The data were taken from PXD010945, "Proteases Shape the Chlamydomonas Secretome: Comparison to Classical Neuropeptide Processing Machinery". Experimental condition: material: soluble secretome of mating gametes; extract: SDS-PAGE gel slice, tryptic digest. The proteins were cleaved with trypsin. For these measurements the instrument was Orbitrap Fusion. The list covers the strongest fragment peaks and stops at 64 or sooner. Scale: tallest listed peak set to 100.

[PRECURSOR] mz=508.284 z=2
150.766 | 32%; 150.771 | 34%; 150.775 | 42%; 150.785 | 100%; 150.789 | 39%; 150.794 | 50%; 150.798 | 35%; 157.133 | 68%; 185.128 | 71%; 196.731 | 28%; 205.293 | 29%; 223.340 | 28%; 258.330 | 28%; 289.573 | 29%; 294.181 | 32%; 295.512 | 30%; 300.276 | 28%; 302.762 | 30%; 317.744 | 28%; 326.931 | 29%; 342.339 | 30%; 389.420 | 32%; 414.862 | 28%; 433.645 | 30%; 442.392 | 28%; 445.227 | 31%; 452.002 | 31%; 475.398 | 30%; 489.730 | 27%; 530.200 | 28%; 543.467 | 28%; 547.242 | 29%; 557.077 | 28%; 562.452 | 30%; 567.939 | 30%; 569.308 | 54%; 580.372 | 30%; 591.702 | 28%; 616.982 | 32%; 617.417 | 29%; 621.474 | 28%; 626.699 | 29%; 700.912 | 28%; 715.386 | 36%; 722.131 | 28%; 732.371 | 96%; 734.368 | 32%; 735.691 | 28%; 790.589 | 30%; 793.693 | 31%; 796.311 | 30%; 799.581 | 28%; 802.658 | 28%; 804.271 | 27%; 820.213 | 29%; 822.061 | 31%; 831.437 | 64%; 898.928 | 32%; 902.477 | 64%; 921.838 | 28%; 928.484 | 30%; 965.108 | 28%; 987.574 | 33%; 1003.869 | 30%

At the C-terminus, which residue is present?
It is lysine (K).

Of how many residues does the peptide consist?
Peptide length = 9 residues.

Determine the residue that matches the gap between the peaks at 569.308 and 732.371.
Observed 163.063, residue mass 163.063, matched to tyrosine (Y).

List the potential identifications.
IAVYGFAFK (confidence 0.99)

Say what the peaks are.
- y2, 294.181
- y5, 569.308
- y6, 732.371
- y7, 831.437
- y8, 902.477
- b2, 185.128
- a2, 157.133

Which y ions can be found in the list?
y2, y5, y6, y7 and y8.

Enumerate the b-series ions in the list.
b2.